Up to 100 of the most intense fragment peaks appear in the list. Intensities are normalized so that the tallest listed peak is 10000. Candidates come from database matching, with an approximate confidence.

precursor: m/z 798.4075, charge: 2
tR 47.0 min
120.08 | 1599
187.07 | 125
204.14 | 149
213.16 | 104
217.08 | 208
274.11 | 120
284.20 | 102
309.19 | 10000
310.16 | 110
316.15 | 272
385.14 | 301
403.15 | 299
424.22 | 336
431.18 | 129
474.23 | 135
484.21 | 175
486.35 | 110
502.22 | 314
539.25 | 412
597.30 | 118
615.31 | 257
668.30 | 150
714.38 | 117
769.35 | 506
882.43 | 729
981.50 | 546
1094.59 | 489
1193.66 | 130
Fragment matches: 204.14 y2 +GK, 424.22 y4 +GY, 539.25 y5 +N[Deamidated], 668.30 y6 +E, 769.35 y7 +T, 882.43 y8 +I, 981.50 y9 +V, 1094.59 y10 +L, 1193.66 y11 +V, 187.07 b2 +AD, 274.11 b3 +S, 403.15 b4 +E, 502.22 b5 +V, 615.31 b6 +L, 714.38 b7 +V, 385.14 b4-H2O, 484.21 b5-H2O, 597.30 b6-H2O, 474.23 a5, 316.15 SEV internal, 431.18 DSEV internal
Potential peptides: {"ADSEVLVITEN[Deamidated]GYGK": 0.99}
Modified residues: deamidation on N11
Elemental formula: C69H110N16O27
Theoretical neutral mass: 1594.7726 Da
Mass error: +17.4 ppm
Explained intensity: 32%
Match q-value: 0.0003
Source protein: DNA gyrase subunit A (gyrA, A0A2R8A4Q2)
Neutral mass: 1594.800 Da
Order not fixed by the main ion series: A1-D2, G12-Y13, G14-K15

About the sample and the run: Experimental condition: material: bacterial cells; medium: meat simulation medium; time: exponential growth phase. Proteolytic enzyme: trypsin. MS2 spectra: HCD, acquired on Q Exactive HF-X.